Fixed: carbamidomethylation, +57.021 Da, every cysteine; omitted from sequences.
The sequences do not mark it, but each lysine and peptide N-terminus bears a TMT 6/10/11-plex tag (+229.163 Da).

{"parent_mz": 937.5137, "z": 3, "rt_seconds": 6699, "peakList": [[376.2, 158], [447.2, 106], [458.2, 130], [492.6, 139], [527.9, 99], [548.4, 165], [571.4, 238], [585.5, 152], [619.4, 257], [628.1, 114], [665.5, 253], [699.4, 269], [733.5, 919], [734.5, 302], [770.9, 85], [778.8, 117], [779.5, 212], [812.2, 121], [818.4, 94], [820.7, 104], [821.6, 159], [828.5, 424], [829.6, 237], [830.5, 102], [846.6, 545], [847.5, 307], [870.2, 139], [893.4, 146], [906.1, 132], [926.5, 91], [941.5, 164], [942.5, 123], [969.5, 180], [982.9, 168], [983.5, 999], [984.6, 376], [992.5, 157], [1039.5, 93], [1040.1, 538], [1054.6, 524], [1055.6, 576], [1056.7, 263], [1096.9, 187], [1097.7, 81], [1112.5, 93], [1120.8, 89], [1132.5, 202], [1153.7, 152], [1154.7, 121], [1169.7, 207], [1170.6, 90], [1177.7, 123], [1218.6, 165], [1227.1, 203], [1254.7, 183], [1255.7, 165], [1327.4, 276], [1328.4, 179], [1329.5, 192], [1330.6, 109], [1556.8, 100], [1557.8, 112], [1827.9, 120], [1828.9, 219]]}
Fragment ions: 376.2 y1; 447.2 y2; 458.2 b2; 492.6 y7²⁺; 527.9 y8²⁺; 548.4 y3; 571.4 b3; 619.4 y4; 628.1 y10²⁺; 665.5 b9²⁺; 699.4 b4; 733.5 y5; 734.5 y5 13C; 778.8 b11²⁺; 818.4 y20³⁺; 820.7 b12-H2O²⁺; 821.6 y13²⁺; 828.5 b5; 846.6 y6; 847.5 y6 13C; 926.5 y15-H2O²⁺; 941.5 b6; 942.5 b6 13C; 983.5 y7; 984.6 y7 13C; 992.5 y16²⁺; 1039.5 b16²⁺; 1054.6 y8; 1055.6 b7; 1096.9 b17²⁺; 1120.8 y18²⁺; 1132.5 b18²⁺; 1153.7 y9; 1154.7 y9 13C; 1169.7 b8; 1170.6 b8 13C; 1218.6 b20²⁺; 1227.1 y20²⁺; 1254.7 y10; 1255.7 y10 13C; 1556.8 b11; 1557.8 b11 13C; 1827.9 b14
Proposed sequence: EVIQELNNCQVTVAHINATAK, 99%
Mods: only the fixed ones
Elemental formula: C115[13C]8H206N32[15N]2O38S
Monoisotopic mass: 2809.5162 Da
Explained intensity: 73%
Cleavages seen: 19 of 20
From protein: Meiosis regulator and mRNA stability factor 1 (MARF1, Q9Y4F3)
Neutral mass: 2809.519 Da
Residues whose order the peaks leave open: Q10-V11

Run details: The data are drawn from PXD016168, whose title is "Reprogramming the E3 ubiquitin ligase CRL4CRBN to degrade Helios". The sample is from Homo sapiens. Sample conditions: run type: fraction series; strain: Jurkat; material: cells; health: T-cell acute lymphoblastic leukemia cell line; time: 4 hours; tmt channels: vehicle (DMSO) x3, ALV1 1 µM, ALV2 1 µM; fraction: 3. Proteins were proteolysed with trypsin. Setup: Orbitrap Fusion Lumos, CID. Expect fragment mass errors of up to 0.5 m/z.